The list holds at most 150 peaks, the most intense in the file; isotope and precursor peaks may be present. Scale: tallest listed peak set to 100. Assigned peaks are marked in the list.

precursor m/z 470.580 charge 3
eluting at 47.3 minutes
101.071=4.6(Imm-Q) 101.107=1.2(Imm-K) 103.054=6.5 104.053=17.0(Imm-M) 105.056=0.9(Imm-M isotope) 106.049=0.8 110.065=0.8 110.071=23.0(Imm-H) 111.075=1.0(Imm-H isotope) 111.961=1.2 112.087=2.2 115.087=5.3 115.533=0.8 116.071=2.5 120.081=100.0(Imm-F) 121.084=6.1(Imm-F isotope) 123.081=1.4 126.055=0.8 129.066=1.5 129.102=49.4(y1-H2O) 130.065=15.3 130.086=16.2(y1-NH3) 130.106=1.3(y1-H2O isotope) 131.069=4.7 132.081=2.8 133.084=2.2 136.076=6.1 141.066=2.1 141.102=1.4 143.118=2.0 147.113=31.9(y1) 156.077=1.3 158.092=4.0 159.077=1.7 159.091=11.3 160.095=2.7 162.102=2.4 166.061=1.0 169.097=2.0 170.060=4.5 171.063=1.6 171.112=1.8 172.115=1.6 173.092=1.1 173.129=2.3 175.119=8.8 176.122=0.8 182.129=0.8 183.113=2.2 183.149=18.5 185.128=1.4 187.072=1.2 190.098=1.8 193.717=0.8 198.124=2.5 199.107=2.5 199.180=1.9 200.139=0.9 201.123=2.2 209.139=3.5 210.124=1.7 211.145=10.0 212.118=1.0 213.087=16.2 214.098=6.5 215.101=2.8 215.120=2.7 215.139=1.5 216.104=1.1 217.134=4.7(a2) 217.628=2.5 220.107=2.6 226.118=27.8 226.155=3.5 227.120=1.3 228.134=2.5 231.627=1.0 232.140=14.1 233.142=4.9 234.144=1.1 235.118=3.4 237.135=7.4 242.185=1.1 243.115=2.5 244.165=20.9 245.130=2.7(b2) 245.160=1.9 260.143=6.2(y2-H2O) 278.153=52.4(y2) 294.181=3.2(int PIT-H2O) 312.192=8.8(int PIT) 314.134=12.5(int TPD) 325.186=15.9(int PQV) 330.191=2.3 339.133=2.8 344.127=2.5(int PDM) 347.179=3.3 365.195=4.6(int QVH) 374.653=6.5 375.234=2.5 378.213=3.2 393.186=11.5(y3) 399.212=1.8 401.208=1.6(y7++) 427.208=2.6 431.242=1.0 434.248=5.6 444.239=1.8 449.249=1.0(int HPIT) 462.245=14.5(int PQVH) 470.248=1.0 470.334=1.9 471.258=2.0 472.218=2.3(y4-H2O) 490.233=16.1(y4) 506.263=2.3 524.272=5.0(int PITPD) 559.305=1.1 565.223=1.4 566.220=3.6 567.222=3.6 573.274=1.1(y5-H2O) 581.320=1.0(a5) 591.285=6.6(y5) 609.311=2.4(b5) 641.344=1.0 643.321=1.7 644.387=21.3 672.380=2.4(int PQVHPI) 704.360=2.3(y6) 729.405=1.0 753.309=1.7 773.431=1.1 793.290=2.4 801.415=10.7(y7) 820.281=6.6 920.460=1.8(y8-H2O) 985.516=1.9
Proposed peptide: FPQVHPITPDMK
Match confidence: high, 99%
Calculated monoisotopic mass: 1408.7173 Da
Matched intensity: 54%
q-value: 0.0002
Protein: Ribonucleoside-diphosphate reductase (BG04_1398, A0A0B6AVP0)
Residues: 23-34
Taxon: Priestia megaterium
Stretches of unproven order: F1-P2, Q3-H5

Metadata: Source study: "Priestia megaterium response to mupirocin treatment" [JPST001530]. The biological source of the sample is Priestia megaterium NBRC 15308 = ATCC 14581. Conditions of this sample: strain: NBRC 15308 (ATCC 14581). Enzyme: trypsin. Measurements were performed with Q Exactive as the instrument.